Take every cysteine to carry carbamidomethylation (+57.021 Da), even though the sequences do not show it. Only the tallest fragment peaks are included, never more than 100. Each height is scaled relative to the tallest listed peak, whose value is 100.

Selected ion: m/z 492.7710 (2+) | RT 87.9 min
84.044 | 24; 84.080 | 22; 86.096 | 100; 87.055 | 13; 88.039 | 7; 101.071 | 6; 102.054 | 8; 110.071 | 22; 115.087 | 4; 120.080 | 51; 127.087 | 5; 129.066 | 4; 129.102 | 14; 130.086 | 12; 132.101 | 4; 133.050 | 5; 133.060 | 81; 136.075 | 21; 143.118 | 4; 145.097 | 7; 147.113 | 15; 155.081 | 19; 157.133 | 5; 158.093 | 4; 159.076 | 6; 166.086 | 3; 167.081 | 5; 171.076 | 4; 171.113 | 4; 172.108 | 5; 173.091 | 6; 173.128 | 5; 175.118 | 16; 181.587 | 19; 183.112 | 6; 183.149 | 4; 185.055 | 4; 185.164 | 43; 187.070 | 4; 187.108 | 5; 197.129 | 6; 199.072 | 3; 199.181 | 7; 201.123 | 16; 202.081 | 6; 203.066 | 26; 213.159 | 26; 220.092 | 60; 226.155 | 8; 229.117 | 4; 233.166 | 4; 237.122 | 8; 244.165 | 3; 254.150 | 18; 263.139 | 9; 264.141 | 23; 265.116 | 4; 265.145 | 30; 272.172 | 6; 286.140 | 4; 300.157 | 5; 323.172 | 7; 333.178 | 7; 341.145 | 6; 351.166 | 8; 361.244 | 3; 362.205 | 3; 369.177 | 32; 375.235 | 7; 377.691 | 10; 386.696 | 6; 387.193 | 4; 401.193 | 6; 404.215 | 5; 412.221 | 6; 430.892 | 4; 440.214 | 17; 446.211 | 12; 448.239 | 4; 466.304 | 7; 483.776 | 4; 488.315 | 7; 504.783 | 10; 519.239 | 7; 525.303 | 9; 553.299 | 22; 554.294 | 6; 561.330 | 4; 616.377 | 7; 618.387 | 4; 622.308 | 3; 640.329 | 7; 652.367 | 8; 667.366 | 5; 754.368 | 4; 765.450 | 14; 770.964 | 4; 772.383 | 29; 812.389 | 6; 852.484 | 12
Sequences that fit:
- VLPGVDALSN (prob. 99%)
Mods: none | Intensity explained: 46% | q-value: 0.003 | Source protein: Phosphoglycerate kinase 1 (PGK1, P00558) | Residues: 407-416 | Organism: Homo sapiens | Precursor neutral mass: 983.527 Da | Specificity: one end was not made by the enzyme | Residues whose order the peaks leave open: V1-L2, P3-V5
Interpreted peaks: 86.096: immonium L/I, 133.060: y1, 220.092: y2, 185.164: a2, 369.177: int(PGVD), 772.383: y8, 213.159: b2, 203.066: y2-NH3, 553.299: int(PGVDAL), 254.150: int(PGV), 440.214: int(PGVDA), 765.450: b8, 87.055: immonium N, 852.484: b9, 652.367: b7, 333.178: y3, 519.239: y5, 466.304: b5, 88.039: immonium D, 202.081: y2-H2O, 404.215: y4, 300.157: int(DAL), 754.368: y8-H2O, 286.140: int(VDA), 387.193: y4-NH3

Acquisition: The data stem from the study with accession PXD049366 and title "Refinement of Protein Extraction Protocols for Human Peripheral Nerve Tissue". Sampled organism(s): Homo sapiens. Experimental condition: material: sural nerve tissue, fresh frozen; extract: RIPA buffer then 8 M urea, Bullet Blender; dose: 4700 µg tissue. Proteolysis: trypsin. For these measurements the instrument was Orbitrap Eclipse and fragmentation was done by HCD.